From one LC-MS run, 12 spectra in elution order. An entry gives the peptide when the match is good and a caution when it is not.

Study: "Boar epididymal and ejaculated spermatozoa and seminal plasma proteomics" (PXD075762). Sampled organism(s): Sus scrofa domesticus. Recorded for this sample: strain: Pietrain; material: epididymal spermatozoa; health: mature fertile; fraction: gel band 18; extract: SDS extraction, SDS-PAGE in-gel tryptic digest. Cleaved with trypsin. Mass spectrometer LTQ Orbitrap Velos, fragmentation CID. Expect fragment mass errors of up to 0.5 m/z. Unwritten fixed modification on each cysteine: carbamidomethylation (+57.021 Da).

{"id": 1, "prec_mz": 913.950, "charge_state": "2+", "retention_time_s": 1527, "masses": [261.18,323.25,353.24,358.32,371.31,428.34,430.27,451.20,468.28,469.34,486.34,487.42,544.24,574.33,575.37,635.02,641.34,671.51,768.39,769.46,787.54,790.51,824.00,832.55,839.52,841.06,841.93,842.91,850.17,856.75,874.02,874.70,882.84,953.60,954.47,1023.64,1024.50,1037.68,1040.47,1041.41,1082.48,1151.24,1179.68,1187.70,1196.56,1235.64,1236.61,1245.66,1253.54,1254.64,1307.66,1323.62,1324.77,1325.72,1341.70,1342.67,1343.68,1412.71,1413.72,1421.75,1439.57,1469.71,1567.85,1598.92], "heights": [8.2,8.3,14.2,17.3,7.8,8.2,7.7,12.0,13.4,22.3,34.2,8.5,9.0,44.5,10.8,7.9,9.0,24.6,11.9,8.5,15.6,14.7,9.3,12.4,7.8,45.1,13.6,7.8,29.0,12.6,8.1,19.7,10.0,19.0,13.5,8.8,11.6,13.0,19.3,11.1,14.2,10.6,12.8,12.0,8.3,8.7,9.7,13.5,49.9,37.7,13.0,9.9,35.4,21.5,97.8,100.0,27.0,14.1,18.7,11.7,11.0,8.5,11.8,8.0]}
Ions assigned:
  261.18 y(2)+
  371.31 y(3)-H2O+
  468.28 b(5)-H2O+
  469.34 b(5)-NH3+
  486.34 b(5)+
  487.42 b(5)+ isotope
  574.33 y(5)+
  575.37 y(5)+ isotope
  671.51 y(12)++ or y(6)-H2O+
  787.54 b(8)+
  790.51 y(7)+
  841.06 b(16)++ or y(16)-H2O++
  850.17 y(16)++
  874.70 b(9)+
  953.60 y(8)+
  954.47 y(8)+ isotope
  1037.68 b(10)+
  1040.47 y(9)+
  1041.41 y(9)+ isotope
  1187.70 y(10)+
  1235.64 b(12)-H2O+
  1236.61 b(12)-NH3+
  1253.54 b(12)+
  1254.64 b(12)+ isotope
  1307.66 b(13)-NH3+
  1323.62 y(12)-H2O+
  1324.77 b(13)+
  1325.72 b(13)+ isotope
  1341.70 y(12)+
  1342.67 y(12)+ isotope
  1412.71 y(13)+
  1421.75 b(14)-NH3+
Putative peptide: KTGQAPGFSYTDANKNK - 0.90
Modified residues: none

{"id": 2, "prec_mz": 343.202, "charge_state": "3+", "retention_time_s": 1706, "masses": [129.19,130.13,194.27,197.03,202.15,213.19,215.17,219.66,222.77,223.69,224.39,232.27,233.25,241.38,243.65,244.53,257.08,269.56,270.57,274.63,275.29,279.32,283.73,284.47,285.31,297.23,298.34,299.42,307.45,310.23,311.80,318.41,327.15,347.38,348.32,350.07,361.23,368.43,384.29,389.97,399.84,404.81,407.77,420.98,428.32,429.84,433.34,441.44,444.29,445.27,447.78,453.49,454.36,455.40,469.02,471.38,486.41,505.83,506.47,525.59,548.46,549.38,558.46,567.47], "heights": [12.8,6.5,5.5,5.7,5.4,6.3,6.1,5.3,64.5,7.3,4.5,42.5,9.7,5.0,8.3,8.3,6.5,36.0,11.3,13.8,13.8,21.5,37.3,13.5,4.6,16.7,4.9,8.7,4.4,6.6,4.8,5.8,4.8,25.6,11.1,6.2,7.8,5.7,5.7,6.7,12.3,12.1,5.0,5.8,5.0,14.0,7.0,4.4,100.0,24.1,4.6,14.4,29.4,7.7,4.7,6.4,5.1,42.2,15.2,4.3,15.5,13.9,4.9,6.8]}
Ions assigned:
  222.77 y(4)++
  232.27 y(2)+
  279.32 y(5)++
  283.73 b(5)-H2O++
  347.38 y(3)+
  399.84 y(7)++
  444.29 y(4)+
  445.27 y(4)+ isotope
  471.38 b(4)+
Putative peptide: QTLKLPDGR - 0.95
Modified residues: none

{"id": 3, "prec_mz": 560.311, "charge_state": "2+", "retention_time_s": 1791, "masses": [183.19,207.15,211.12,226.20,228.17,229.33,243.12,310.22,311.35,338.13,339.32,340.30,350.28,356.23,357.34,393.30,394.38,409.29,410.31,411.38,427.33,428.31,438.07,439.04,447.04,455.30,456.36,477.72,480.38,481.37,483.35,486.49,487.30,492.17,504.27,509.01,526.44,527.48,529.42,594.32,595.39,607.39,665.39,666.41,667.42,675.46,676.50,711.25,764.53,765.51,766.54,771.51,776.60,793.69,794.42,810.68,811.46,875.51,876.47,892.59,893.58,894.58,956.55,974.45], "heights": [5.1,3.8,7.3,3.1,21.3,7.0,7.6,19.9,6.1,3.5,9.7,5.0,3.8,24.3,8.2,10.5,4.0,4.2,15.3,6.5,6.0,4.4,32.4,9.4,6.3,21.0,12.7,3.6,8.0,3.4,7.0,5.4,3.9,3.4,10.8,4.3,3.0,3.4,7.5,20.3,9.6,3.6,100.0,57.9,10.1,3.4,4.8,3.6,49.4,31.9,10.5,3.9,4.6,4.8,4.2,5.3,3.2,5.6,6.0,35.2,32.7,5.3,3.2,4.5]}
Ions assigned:
  211.12 b(2)-NH3+
  228.17 b(2)+
  310.22 y(2)+
  338.13 b(3)-H2O+
  339.32 b(3)-NH3+
  356.23 b(3)+
  357.34 b(3)+ isotope
  409.29 y(3)+
  427.33 a(4)+
  455.30 b(4)+
  480.38 y(4)+
  481.37 y(4)+ isotope
  504.27 y(9)++
  526.44 b(5)+
  594.32 y(5)+
  595.39 y(5)+ isotope
  665.39 y(6)+
  764.53 y(7)+
  765.51 y(7)+ isotope
  875.51 y(8)-NH3+
  892.59 y(8)+
  956.55 b(9)-NH3+
Putative peptide: LNQVANAVYK - 0.99
Modified residues: none

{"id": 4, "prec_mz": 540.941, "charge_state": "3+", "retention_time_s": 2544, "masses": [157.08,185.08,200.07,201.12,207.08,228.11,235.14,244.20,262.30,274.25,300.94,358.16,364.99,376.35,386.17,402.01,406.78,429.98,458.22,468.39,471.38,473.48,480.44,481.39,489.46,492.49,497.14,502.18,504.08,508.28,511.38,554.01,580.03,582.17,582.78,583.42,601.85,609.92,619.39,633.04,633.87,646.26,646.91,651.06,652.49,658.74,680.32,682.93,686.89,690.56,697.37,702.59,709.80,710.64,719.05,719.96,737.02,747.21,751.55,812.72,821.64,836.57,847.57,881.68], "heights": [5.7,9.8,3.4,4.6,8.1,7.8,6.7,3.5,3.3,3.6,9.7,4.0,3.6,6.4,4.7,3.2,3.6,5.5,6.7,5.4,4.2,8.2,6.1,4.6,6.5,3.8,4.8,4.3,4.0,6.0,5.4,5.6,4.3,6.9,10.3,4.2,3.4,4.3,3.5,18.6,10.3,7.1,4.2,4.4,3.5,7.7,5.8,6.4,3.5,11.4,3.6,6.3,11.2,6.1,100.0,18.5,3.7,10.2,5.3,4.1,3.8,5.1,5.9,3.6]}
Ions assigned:
  185.08 b(2)+
  262.30 y(2)+
  406.78 y(7)++
  458.22 b(5)+
  582.78 y(10)++
  633.04 y(11)++
  690.56 y(12)++
  709.80 y(13)-H2O++
  719.05 y(13)++
Putative peptide: ALGDTGFM[Oxidation]PPDKISR - 0.95
Modified residues: oxidation on M8

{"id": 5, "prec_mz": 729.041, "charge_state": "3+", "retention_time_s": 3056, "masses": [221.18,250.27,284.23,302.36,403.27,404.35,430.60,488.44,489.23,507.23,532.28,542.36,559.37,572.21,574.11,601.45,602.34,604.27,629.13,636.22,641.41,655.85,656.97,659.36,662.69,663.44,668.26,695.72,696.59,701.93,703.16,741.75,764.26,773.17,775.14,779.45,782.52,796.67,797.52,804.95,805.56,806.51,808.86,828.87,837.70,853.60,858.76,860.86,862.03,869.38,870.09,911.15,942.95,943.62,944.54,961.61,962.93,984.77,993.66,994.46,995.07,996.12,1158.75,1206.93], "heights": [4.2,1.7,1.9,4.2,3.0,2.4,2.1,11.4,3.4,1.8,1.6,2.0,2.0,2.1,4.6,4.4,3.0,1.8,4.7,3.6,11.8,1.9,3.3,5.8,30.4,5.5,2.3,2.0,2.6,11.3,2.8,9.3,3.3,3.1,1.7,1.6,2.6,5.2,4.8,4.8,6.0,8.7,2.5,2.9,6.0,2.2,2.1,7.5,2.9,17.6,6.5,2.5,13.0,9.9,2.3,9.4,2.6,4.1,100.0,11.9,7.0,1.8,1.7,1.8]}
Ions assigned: no ion series assigned
Putative peptide: unassigned

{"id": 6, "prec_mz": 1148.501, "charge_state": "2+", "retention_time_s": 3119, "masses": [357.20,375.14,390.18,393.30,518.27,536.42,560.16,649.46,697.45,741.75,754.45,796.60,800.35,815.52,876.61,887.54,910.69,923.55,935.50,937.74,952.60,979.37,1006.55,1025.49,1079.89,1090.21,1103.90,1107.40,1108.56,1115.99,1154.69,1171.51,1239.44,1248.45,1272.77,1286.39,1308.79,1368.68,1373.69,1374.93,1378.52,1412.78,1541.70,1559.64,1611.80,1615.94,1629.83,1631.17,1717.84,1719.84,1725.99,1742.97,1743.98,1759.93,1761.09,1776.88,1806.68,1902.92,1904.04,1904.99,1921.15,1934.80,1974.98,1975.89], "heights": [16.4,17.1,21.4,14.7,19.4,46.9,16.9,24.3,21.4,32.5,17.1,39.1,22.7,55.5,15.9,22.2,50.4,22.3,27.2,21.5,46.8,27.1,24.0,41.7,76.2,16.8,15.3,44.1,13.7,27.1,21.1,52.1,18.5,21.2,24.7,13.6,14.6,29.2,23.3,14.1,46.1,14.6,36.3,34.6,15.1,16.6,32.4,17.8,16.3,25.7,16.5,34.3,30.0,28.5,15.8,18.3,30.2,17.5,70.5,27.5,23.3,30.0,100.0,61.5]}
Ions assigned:
  375.14 b(4)-H2O+
  393.30 b(4)+
  518.27 y(4)-H2O+
  536.42 y(4)+
  649.46 y(5)+
  796.60 y(6)+
  910.69 y(7)+
  923.55 b(8)+
  952.60 y(15)++
  1006.55 b(9)-H2O+
  1079.89 y(18)++
  1154.69 y(9)-NH3+
  1171.51 y(9)+
  1272.77 y(10)+
  1368.68 b(12)-H2O+
  1373.69 y(11)+
  1559.64 y(12)+
  1629.83 b(14)-H2O+
  1719.84 y(13)+
  1742.97 b(15)-H2O+
  1743.98 b(15)-H2O+ isotope
  1806.68 y(14)+
  1902.92 b(16)-H2O+
  1904.04 y(15)+
  1904.99 y(15)+ isotope
  1921.15 b(16)+
  1974.98 y(16)+
  1975.89 y(16)+ isotope
Putative peptide: HPSAPSCWTTCTNFLCTQK - 0.99
Modified residues: only the fixed ones

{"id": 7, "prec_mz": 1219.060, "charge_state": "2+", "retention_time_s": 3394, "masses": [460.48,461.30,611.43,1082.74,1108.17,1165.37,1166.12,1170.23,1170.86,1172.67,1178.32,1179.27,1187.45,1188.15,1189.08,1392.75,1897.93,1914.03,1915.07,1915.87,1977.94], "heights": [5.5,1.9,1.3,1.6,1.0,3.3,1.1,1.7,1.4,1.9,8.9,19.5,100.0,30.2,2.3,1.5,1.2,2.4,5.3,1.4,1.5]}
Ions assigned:
  460.48 y(4)+
  1178.32 y(10)+
  1977.94 b(17)+
Putative peptide: RGM[Oxidation]GAWPSWTLNCQNSDTLAR - 0.60

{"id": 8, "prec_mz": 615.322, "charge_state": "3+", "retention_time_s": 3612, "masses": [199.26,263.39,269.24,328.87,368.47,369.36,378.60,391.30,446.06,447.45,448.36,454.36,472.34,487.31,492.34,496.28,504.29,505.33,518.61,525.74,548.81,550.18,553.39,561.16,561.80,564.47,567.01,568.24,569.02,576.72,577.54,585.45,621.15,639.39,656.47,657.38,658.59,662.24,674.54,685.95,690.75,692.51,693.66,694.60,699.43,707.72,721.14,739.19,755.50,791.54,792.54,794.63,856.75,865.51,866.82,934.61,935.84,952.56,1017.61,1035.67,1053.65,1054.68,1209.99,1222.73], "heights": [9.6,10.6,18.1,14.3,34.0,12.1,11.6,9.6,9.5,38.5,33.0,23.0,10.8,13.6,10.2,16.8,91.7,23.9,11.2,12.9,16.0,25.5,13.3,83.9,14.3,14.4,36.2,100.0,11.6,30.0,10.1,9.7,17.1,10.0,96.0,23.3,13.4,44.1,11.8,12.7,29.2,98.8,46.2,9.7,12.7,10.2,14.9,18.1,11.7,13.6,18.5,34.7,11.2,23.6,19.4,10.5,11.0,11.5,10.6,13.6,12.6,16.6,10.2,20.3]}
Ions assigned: no ion series assigned
Putative peptide: no confident match

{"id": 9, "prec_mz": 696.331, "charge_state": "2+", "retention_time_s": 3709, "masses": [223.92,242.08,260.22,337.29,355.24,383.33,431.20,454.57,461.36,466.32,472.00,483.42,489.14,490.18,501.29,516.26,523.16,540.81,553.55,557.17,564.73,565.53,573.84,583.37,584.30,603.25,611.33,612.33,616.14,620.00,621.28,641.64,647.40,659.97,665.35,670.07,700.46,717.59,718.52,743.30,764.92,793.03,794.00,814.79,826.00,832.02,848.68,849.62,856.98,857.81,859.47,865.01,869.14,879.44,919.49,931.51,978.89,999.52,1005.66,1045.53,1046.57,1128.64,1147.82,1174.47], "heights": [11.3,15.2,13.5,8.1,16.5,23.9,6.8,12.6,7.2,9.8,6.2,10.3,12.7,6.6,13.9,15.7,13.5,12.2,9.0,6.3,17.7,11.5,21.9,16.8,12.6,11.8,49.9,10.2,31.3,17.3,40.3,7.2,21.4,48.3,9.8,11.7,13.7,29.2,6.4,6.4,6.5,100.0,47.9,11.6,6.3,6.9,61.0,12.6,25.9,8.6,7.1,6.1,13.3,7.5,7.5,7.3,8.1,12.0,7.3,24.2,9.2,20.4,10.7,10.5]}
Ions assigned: no ion series assigned
Putative peptide: no confident match

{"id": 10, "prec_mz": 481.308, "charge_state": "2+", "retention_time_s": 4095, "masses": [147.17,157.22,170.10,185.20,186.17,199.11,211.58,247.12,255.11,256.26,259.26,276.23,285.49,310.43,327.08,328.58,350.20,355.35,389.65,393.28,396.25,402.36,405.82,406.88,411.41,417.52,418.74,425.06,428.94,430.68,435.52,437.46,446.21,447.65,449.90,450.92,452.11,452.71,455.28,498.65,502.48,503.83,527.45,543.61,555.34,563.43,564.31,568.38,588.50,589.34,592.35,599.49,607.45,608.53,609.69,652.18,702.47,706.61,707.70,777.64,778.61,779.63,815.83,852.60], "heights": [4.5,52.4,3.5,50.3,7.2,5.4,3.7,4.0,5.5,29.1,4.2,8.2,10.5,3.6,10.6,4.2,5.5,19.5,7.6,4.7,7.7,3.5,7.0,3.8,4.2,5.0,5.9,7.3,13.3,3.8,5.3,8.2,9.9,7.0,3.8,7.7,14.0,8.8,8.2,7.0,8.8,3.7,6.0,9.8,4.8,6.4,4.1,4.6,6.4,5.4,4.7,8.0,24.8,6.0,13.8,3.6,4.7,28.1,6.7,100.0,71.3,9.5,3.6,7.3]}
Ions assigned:
  147.17 y(1)+
  157.22 a(2)+
  185.20 b(2)+
  256.26 b(3)+
  355.35 b(4)+
  446.21 y(8)++
  502.48 b(5)+
  607.45 y(5)+
  608.53 y(5)+ isotope
  702.47 b(7)+
  706.61 y(6)+
  707.70 y(6)+ isotope
  777.64 y(7)+
Putative peptide: AIAVFSILK - 0.99
Modified residues: none

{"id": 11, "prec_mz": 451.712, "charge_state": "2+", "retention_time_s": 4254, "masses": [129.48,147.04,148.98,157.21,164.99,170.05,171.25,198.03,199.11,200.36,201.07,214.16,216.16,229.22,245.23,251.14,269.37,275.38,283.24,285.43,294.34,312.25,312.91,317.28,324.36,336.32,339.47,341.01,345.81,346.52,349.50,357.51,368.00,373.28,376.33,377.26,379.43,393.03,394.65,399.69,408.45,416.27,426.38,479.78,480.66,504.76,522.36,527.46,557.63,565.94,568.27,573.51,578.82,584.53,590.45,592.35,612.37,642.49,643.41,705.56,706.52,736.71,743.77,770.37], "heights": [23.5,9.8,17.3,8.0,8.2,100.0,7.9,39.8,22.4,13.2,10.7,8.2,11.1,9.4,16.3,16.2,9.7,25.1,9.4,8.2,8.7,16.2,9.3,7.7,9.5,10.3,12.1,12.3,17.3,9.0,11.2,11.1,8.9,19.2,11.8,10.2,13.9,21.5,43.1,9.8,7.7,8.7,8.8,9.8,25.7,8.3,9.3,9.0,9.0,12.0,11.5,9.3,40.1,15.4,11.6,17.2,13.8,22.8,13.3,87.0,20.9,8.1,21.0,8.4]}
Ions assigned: no ion series assigned
Putative peptide: not identified

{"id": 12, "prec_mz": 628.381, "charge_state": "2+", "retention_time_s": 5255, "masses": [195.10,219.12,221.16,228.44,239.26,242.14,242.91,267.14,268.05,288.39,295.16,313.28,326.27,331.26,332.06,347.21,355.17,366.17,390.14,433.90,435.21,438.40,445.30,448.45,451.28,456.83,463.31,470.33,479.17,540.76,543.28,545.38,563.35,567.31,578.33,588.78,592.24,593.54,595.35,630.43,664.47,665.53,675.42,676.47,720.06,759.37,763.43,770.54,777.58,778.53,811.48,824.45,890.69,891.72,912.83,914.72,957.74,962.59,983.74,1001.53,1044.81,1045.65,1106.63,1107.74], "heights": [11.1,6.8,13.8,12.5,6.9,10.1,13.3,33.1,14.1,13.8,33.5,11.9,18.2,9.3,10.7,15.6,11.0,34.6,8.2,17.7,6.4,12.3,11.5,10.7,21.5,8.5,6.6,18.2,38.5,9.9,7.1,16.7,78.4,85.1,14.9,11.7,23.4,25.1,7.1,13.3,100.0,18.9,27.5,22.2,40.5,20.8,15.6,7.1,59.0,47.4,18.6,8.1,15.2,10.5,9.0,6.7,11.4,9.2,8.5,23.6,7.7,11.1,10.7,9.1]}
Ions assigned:
  242.14 y(2)-H2O+
  366.17 b(3)+
  451.28 a(4)+
  479.17 b(4)+
  567.31 y(5)+
  592.24 b(5)+
  664.47 y(6)+
  665.53 y(6)+ isotope
  777.58 y(7)+
  890.69 y(8)+
  891.72 y(8)+ isotope
Putative peptide: LHDILPHLGIK - 0.25